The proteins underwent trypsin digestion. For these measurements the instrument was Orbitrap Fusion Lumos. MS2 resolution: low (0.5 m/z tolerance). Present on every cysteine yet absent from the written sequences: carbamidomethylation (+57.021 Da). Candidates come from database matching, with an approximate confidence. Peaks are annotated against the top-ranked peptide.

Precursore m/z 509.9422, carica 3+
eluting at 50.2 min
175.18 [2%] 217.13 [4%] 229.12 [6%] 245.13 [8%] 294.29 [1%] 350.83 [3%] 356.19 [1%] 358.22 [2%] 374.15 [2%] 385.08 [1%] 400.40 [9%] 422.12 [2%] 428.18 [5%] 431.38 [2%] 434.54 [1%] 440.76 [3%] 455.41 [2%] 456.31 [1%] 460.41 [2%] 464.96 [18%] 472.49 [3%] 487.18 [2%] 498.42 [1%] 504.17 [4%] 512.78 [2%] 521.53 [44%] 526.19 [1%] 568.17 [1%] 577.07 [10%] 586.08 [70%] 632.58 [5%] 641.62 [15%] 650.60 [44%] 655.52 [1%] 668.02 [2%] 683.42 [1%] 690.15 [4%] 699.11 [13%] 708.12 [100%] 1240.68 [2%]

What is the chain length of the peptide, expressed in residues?
It contains 12 residues.

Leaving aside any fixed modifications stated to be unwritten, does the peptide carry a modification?
Yes. Modification(s): acetylation on the N-terminus.

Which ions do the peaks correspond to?
229.12 [b2] | 350.83 [y5(2+)] | 358.22 [b3] | 400.40 [y6(2+)] | 464.96 [y7(2+)] | 472.49 [y11(3+)] | 487.18 [b4] | 504.17 [prec-H2O(3+)] | 521.53 [y8(2+)] | 577.07 [y9-H2O(2+)] | 586.08 [y9(2+)] | 641.62 [y10-H2O(2+)] | 650.60 [y10(2+)] | 699.11 [y11-H2O(2+)] | 708.12 [y11(2+)]

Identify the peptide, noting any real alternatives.
[Acetyl]-ADEELEVLRKQR
Reliability: confident